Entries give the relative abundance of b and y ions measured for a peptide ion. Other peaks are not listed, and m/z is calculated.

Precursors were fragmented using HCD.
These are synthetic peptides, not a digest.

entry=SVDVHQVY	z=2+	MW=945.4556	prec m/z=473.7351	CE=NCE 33
|Mass|INTENSITY|Annotation|
|:---|:---|:---|
|182.0812|1.00|y1|
|187.1077|0.89|b2|
|281.1496|0.05|y2|
|302.1347|0.21|b3|
|333.6639|0.07|b6++|
|401.2031|0.04|b4|
|409.2082|0.10|y3|
|538.2620|0.31|b5|
|546.2671|0.45|y4|
|645.3355|0.10|y5|
|666.3206|0.65|b6|
|760.3624|0.59|y6|
|765.3890|0.14|b7|
|859.4308|0.04|y7|

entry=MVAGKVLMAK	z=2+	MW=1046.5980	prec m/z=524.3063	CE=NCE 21
|Mass|INTENSITY|Annotation|
|:---|:---|:---|
|147.1128|0.15|y1|
|218.1499|0.07|y2|
|231.1162|0.42|b2|
|302.1533|0.11|b3|
|349.1904|0.03|y3|
|409.2519|0.61|y8++|
|458.7860|0.21|y9++|
|462.2745|0.02|y4|
|561.3429|0.08|y5|
|586.3381|0.04|b6|
|699.4222|0.03|b7|
|746.4593|0.21|y7|
|817.4964|1.00|y8|
|830.4627|0.08|b8|
|901.4998|0.13|b9|
|916.5648|0.11|y9|

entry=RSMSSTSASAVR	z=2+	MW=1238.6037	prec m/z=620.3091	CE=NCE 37
|Mass|INTENSITY|Annotation|
|:---|:---|:---|
|175.1190|1.00|y1|
|244.1404|0.03|b2|
|432.2565|0.04|y4|
|448.2005|0.05|b9++|
|590.3256|0.10|y6|
|650.2927|0.04|b6|
|691.3734|0.04|y7|
|737.3246|0.05|b7|
|778.4053|0.12|y8|
|808.3618|0.05|b8|
|865.4374|0.22|y9|
|895.3938|0.17|b9|
|966.4309|0.43|b10|
|996.4778|0.22|y10|
|1065.4994|0.30|b11|
|1083.5099|0.40|y11|

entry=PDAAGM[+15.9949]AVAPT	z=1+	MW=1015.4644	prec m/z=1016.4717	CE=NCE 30
|Mass|INTENSITY|Annotation|
|:---|:---|:---|
|213.0870|0.08|b2|
|217.1183|0.11|y2|
|284.1241|0.26|b3|
|355.1612|0.33|b4|
|412.1827|0.14|b5|
|559.2181|0.43|b6|
|630.2552|1.00|b7|
|729.3236|0.95|b8|
|800.3607|0.74|b9|

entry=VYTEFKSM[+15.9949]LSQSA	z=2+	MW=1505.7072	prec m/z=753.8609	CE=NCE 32
|Mass|INTENSITY|Annotation|
|:---|:---|:---|
|177.0870|0.52|y2|
|263.1390|1.00|b2|
|305.1456|0.18|y3|
|364.1867|0.25|b3|
|392.1776|0.09|y4|
|493.2293|0.14|b4|
|505.2617|0.04|y5|
|601.7917|0.06|b10++|
|640.2977|0.04|b5|
|709.3370|0.05|b12++|
|739.3291|0.06|y7|
|768.3926|0.06|b6|
|855.4247|0.07|b7|
|867.4241|0.21|y8|
|1002.4601|0.11|b8|
|1014.4924|0.24|y9|
|1115.5442|0.14|b9|
|1143.5350|0.15|y10|
|1202.5762|0.07|b10|
|1244.5828|0.42|y11|